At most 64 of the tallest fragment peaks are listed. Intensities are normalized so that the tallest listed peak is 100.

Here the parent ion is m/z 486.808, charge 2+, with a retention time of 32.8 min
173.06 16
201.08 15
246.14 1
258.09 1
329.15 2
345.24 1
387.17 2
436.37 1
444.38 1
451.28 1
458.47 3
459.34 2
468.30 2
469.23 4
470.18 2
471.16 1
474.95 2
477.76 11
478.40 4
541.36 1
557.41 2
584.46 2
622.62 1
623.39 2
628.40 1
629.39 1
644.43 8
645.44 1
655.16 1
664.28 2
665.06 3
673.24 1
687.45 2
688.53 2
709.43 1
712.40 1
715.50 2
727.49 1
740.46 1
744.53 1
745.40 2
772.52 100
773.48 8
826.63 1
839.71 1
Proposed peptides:
- TVGASVLVVK [99%]
PTMs: none | Calculated monoisotopic mass: 971.6015 Da | Share of listed intensity explained: 74% | Bond coverage: 4 of 9 | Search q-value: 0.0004
Annotated peaks: 173.06: a2 | 201.08: b2 | 329.15: b4 | 458.47: y4 | 477.76: parent-H2O(2+) | 644.43: y6 | 645.44: y6+i | 715.50: y7 | 772.52: y8 | 773.48: y8+i

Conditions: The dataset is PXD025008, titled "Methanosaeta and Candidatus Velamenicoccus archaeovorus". Digestion protease: trypsin. Run on LTQ Orbitrap Velos, fragmented with CID. Fragments were measured at unit resolution, so match them within 0.5 m/z.